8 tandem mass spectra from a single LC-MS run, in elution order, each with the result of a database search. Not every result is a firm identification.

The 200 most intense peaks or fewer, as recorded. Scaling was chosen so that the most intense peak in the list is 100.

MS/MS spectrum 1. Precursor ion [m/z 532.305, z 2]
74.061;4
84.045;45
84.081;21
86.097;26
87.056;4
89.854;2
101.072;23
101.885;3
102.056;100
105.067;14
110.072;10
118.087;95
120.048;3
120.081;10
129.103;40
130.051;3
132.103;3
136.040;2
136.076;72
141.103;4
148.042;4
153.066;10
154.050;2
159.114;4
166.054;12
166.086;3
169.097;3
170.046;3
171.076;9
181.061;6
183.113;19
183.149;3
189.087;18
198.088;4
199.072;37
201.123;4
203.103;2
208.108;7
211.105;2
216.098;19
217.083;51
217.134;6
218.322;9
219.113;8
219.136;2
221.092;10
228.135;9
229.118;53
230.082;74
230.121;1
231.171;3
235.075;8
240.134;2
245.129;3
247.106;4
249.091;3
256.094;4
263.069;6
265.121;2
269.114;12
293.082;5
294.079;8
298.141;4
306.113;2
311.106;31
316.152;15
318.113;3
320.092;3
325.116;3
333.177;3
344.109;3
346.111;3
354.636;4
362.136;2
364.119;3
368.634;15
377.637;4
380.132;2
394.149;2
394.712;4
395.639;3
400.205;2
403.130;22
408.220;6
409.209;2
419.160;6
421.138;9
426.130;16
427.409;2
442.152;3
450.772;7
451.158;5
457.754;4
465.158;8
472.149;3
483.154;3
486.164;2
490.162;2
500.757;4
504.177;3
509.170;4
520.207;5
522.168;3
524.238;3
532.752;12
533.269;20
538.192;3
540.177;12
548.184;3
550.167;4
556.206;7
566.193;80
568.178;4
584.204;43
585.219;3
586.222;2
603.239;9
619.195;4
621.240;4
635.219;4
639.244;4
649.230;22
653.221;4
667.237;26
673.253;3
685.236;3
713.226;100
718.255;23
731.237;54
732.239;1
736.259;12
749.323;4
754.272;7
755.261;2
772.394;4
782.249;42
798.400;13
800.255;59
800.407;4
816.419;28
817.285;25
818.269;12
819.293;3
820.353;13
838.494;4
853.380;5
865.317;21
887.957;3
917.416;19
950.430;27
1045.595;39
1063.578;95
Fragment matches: no ion series assigned
Possible identities: not identified
Measured neutral mass: 1062.595 Da

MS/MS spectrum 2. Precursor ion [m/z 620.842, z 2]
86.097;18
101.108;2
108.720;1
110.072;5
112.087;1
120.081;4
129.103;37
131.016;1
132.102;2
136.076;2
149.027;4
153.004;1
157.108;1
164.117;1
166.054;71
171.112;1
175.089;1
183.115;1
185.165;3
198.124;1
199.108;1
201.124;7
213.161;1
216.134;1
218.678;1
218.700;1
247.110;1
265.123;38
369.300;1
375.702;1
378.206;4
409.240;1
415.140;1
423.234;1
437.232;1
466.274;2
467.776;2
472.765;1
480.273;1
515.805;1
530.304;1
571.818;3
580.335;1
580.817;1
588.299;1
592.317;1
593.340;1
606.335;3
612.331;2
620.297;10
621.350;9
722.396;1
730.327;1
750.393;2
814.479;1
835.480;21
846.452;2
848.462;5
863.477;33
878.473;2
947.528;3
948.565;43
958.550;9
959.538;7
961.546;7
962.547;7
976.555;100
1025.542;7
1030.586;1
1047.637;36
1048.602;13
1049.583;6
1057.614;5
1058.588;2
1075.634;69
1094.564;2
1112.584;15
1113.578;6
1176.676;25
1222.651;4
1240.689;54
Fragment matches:
166.054: y1
265.123: y2
378.206: y3
878.473: y8
1025.542: y9
1112.584: y10
216.134: b2
606.335: b5
750.393: b7
375.702: b7^2
863.477: b8
976.555: b9
1075.634: b10
201.124: y2-CH4SO
247.110: y2-H2O
814.479: y8-CH4SO
961.546: y9-CH4SO
1094.564: y10-H2O
198.124: b2-H2O
199.108: b2-NH3
846.452: b8-NH3
423.234: b8-H2O^2
958.550: b9-H2O
959.538: b9-NH3
480.273: b9-NH3^2
1057.614: b10-H2O
1058.588: b10-NH3
101.108: a1
722.396: a7
835.480: a8
948.565: a9
1047.637: a10
612.331: p-NH3^2
185.165: int LV-CO
213.161: int LV
86.097: immonium L/I
112.087: immonium R-NH3
120.081: immonium F
962.547: y9-CH4SO+i
Possible identities:
* KSFSRGSILVM[Oxidation] (prob. 0.99)
Molecular formula: C54H93N15O16S | Calculated monoisotopic mass: 1239.6645 Da | Bonds covered: 8 of 10 | From protein: Zinc finger and SCAN domain-containing protein 2 (ZSCAN2, Q7Z7L9) | Measured neutral mass: 1239.669 Da | Residues whose order the peaks leave open: S4-R5, G6-S7

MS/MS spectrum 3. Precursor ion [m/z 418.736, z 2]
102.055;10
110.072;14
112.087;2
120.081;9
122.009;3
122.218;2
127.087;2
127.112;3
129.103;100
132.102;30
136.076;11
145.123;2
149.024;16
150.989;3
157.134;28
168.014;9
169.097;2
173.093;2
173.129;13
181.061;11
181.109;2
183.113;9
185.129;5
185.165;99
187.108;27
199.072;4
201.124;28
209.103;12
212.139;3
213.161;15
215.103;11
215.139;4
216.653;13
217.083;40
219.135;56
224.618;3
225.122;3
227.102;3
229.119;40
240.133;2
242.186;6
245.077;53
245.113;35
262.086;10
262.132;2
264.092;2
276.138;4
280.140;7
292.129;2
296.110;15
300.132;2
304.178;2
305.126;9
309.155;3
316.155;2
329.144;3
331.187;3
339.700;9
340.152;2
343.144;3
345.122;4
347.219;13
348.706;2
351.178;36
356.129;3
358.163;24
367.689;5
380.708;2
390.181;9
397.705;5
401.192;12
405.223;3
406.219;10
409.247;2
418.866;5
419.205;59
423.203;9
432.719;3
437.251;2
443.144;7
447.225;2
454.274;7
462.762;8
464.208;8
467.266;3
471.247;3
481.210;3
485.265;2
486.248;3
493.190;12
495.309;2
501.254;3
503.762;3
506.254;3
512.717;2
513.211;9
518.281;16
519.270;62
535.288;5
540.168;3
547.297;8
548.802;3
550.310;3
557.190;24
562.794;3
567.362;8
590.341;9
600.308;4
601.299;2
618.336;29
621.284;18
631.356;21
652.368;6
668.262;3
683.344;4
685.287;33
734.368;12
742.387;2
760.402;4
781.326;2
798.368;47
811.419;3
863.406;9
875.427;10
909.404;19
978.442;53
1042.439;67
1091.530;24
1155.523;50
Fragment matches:
132.102: y1
219.135: y2
209.103: b2
280.140: b3
351.178: b4
224.618: b5^2
519.270: b6
618.336: b7
201.124: y2-H2O
262.132: b3-H2O
501.254: b6-H2O
181.109: a2
590.341: a7
110.072: immonium H
Possible identities:
* HAAAPAVSL (prob. 0.95)
Molecular formula: C37H61N11O11 | Calculated monoisotopic mass: 835.4552 Da | Bonds covered: 7 of 8 | From protein: Transcription initiation factor TFIID subunit 4 (TAF4, O00268) | Measured neutral mass: 835.457 Da | Residues whose order the peaks leave open: H1-A2

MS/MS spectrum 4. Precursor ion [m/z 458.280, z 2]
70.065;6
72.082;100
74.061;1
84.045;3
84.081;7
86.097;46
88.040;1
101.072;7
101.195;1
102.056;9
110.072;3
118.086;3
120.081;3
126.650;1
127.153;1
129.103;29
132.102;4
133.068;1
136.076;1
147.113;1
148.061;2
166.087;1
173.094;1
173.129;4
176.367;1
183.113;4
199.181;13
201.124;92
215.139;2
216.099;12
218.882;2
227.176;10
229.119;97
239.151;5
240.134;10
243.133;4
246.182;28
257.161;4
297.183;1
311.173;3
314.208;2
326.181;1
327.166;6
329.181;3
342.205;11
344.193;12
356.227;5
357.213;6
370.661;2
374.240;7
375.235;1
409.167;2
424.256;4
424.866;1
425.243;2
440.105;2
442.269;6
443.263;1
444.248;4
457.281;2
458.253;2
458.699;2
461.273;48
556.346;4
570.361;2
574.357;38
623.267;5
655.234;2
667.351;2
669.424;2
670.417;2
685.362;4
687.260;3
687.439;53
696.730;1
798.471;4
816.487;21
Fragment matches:
118.086: y1
246.182: y2
374.240: y3
461.273: y4
574.357: y5
687.439: y6
816.487: y7
229.119: b2
342.205: b3
798.471: b7
356.227: y3-H2O
357.213: y3-NH3
443.263: y4-H2O
444.248: y4-NH3
556.346: y5-H2O
669.424: y6-H2O
670.417: y6-NH3
201.124: a2
314.208: a3
199.181: int II-CO
215.139: int EI-CO
216.099: int SQ
227.176: int II
243.133: int EI
257.161: int QK
311.173: int ISQ-H2O
326.181: int SQK-H2O
329.181: int ISQ
344.193: int SQK
442.269: int IISQ
457.281: int ISQK
72.082: immonium V
84.045: immonium E-H2O
84.081: immonium K-NH3
86.097: immonium L/I
101.072: immonium Q
102.056: immonium E
Possible identities:
* VEIISQKV (prob. 0.95)
Molecular formula: C41H74N10O13 | Calculated monoisotopic mass: 914.5437 Da | Bonds covered: 7 of 7 | From protein: Peptide chain release factor 1-like, mitochondrial (MTRF1L, Q9UGC7) | Measured neutral mass: 914.545 Da | Residues whose order the peaks leave open: none

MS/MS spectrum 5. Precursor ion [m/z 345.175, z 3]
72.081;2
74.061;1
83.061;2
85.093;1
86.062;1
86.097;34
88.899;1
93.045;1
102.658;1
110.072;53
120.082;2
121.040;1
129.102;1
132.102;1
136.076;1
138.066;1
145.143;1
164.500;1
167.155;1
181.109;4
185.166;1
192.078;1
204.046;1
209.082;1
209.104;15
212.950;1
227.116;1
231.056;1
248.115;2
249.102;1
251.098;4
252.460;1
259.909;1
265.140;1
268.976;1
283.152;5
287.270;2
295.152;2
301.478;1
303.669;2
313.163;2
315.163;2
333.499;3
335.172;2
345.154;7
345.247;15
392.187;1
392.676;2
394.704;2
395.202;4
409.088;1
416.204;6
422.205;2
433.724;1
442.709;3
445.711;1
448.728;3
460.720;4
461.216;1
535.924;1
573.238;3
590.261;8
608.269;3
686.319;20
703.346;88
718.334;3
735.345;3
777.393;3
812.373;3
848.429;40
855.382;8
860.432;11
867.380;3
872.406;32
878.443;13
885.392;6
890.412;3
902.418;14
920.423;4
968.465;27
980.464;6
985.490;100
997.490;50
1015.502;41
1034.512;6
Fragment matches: no ion series assigned
Possible identities: not identified
Measured neutral mass: 1032.503 Da

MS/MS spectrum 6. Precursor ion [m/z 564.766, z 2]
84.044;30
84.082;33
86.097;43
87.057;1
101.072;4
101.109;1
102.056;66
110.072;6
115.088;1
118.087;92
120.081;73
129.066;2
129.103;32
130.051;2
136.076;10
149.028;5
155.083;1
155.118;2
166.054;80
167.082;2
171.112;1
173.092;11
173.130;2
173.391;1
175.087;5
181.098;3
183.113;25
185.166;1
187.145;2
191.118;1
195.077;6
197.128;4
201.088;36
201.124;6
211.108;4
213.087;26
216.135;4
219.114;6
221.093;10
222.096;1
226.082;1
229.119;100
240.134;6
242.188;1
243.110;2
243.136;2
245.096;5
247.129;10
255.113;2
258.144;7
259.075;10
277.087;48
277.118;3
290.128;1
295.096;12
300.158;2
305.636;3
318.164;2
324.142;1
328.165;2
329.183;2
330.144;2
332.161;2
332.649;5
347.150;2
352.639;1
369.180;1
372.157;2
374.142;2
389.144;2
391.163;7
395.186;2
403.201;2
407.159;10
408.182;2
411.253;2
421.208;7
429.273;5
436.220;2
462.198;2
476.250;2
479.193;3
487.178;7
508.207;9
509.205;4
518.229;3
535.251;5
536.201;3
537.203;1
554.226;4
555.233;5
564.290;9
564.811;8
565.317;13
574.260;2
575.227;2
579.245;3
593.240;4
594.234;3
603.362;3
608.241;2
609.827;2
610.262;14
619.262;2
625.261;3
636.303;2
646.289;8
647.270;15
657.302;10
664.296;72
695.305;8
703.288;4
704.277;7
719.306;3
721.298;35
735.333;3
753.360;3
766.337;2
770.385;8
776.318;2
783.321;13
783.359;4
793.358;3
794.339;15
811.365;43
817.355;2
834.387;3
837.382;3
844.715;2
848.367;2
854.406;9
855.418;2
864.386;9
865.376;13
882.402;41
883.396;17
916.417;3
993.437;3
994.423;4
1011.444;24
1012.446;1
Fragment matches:
118.087: y1
247.129: y2
318.164: y3
258.144: b2
421.208: b3
535.251: b4
664.296: b5
332.649: b5^2
811.365: b6
882.402: b7
1011.444: b8
229.119: y2-H2O
300.158: y3-H2O
240.134: b2-H2O
403.201: b3-H2O
518.229: b4-NH3
646.289: b5-H2O
647.270: b5-NH3
324.142: b5-NH3^2
793.358: b6-H2O
794.339: b6-NH3
864.386: b7-H2O
865.376: b7-NH3
993.437: b8-H2O
994.423: b8-NH3
101.109: a1
636.303: a5
854.406: a7
173.092: int AE-CO
191.118: int FA-CO
201.088: int AE
219.114: int FA
277.118: int EF
389.144: int EYN-H2O
391.163: int NEF
407.159: int EYN
462.198: int NEFA
536.201: int EYNE
554.226: int YNEF
84.044: immonium E-H2O
84.082: immonium K-NH3
87.057: immonium N
102.056: immonium E
120.081: immonium F
136.076: immonium Y
537.203: int EYNE+i
1012.446: b8+i
Possible identities:
* KEYNEFAEV (prob. 0.98)
Molecular formula: C51H73N11O18 | Calculated monoisotopic mass: 1127.5135 Da | Bonds covered: 7 of 8 | From protein: Importin-7 (IPO7, O95373) | Measured neutral mass: 1127.517 Da | Residues whose order the peaks leave open: K1-E2

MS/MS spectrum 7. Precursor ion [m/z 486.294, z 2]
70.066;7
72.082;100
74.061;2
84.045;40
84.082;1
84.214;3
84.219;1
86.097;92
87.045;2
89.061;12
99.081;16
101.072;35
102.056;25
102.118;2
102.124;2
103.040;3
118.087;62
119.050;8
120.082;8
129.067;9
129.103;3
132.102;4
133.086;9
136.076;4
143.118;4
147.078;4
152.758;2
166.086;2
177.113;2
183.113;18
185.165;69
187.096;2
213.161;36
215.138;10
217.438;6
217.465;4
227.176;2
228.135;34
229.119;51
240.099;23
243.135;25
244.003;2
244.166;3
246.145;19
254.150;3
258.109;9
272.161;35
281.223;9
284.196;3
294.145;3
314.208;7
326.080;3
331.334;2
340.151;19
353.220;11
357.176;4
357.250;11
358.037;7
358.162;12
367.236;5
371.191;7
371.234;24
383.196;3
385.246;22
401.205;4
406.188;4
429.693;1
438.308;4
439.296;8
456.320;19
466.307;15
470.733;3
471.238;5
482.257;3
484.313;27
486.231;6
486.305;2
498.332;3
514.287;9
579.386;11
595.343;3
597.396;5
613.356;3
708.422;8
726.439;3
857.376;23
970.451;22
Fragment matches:
118.087: y1
246.145: y2
213.161: b2
314.208: b3
484.313: b5
597.396: b6
726.439: b7
228.135: y2-H2O
229.119: y2-NH3
357.176: y3-H2O
358.162: y3-NH3
353.220: b4-H2O
466.307: b5-H2O
579.386: b6-H2O
185.165: a2
456.320: a5
215.138: int LT
227.176: int IL
240.099: int EQ-H2O
243.135: int LE
254.150: int LTG-H2O
258.109: int EQ
272.161: int LTG
284.196: int GIL
371.191: int LEQ
385.246: int LTGI
72.082: immonium V
74.061: immonium T
84.045: immonium E-H2O
86.097: immonium L/I
101.072: immonium Q
102.056: immonium E
Possible identities:
* VLTGILEQV (prob. 0.98)
Molecular formula: C44H78N10O14 | Calculated monoisotopic mass: 970.5699 Da | Bonds covered: 6 of 8 | From protein: Vacuolar protein sorting-associated protein 35 (VPS35, Q96QK1) | Measured neutral mass: 970.573 Da | Residues whose order the peaks leave open: V1-L2, G4-I5

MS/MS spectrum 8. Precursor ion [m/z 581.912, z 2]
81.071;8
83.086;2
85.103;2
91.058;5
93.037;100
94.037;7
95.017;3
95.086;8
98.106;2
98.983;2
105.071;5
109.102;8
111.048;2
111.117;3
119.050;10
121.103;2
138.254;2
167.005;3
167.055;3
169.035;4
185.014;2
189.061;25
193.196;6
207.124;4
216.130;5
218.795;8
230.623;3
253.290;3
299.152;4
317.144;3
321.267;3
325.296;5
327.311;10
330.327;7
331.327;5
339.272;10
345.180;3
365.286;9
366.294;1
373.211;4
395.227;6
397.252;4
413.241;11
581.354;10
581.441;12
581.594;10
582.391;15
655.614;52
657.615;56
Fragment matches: no ion series assigned
Possible identities: unassigned
Measured neutral mass: 1161.809 Da

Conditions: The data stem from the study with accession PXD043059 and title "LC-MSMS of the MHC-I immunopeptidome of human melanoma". The biological source of the sample is Homo sapiens. These are peptides measured without any protease digest. Spectra were acquired on orbitrap.